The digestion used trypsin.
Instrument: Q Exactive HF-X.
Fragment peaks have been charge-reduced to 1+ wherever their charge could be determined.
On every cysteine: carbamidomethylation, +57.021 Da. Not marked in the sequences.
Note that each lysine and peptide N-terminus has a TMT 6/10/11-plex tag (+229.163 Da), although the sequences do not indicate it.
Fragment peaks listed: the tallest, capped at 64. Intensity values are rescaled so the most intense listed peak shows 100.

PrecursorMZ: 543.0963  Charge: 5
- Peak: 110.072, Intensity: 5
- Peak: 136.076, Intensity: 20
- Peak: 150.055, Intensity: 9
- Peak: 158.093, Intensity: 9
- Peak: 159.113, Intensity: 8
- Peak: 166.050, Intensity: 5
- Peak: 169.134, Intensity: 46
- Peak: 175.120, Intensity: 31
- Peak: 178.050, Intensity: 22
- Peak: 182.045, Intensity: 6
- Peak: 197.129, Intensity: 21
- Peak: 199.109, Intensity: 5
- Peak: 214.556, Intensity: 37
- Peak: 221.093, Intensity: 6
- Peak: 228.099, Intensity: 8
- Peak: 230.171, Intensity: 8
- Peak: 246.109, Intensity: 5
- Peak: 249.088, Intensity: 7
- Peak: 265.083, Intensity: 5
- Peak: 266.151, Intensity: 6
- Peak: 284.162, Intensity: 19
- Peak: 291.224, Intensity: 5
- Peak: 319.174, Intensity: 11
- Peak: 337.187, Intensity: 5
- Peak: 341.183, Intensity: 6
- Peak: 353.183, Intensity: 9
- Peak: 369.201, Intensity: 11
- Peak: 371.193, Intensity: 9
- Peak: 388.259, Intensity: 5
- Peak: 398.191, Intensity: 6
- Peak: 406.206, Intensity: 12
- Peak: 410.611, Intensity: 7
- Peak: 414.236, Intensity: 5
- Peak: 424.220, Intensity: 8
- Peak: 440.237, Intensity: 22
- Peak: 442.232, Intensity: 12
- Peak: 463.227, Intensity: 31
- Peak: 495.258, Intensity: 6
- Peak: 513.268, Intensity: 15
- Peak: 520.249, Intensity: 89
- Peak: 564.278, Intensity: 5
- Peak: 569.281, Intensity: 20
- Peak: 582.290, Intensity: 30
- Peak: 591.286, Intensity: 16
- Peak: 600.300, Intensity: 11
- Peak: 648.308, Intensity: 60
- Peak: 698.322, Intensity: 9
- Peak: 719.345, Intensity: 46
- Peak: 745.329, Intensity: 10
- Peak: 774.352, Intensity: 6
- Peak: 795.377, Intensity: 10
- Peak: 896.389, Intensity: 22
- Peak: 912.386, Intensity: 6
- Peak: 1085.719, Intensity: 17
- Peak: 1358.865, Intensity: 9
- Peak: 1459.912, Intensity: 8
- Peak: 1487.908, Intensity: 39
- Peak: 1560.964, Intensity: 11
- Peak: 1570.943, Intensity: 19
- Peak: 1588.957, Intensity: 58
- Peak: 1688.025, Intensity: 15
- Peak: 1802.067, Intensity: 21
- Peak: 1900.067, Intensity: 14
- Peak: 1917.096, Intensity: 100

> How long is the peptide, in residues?
Its length is 18 residues.

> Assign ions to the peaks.
175.12 y1+
369.20 y3+
440.24 y4+
569.28 y5+
698.32 y6+
795.38 y7+
398.19 y7++
388.26 b3++
410.61 b5+++
1358.87 b6+
1487.91 b7+
1588.96 b8+
1688.03 b9+
1802.07 b10+
1917.10 b11+
158.09 y1-NH3+
1570.94 b8-H2O+
1900.07 b11-NH3+
1459.91 a7+
1560.96 a8+
110.07 H immonium
230.17 whole tag

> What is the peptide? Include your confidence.
KSTPKEETVNDPEEAGHR (very high, 99%)

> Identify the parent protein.
Nucleolar protein 56 (NOP56, O00567), residues 536 to 553.